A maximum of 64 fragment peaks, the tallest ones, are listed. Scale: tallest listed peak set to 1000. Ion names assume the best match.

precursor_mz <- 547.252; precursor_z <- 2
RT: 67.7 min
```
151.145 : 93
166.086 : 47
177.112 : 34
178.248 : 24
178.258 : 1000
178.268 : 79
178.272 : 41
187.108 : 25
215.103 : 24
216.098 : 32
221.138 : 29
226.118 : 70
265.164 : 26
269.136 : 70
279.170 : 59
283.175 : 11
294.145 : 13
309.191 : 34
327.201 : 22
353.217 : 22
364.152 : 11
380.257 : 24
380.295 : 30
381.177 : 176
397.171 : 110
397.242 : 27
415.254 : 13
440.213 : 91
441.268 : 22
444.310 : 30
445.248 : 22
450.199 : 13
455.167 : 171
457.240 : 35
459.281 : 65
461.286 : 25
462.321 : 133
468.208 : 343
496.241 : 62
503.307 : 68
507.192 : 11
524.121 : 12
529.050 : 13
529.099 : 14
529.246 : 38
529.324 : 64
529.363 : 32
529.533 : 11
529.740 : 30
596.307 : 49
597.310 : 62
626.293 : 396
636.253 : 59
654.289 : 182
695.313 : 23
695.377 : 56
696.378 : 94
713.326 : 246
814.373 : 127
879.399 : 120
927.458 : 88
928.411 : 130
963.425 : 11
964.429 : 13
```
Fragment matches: 166.086 -> y1 +F, 294.145 -> y2 +Q, 381.177 -> y3 +S, 468.208 -> y4 +S, 654.289 -> y5 +W, 879.399 -> y7 +PQ, 215.103 -> b2 +DV, 440.213 -> b4 +PQ, 626.293 -> b5 +W, 713.326 -> b6 +S, 928.411 -> b8 +SQ, 364.152 -> y3-NH3, 450.199 -> y4-H2O, 695.313 -> b6-H2O, 187.108 -> a2
Top candidate: DVPQWSSQF (secure, 99%)
Mods: none; Theoretical neutral mass: 1092.4876 Da; Protein match: Abasic site processing protein HMCES (HMCES, Q96FZ2); Species: Homo sapiens; Neutral mass: 1092.489 Da

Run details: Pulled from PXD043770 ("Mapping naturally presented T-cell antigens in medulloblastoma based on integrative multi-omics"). Taxonomy: Homo sapiens. Sample details: material: brain tumor tissue; clinical group: medulloblastoma; extract: HLA class I immunoprecipitation (W6/32). Prep note: protease digestion skipped. How were the spectra acquired? On Orbitrap Fusion Lumos, using CID.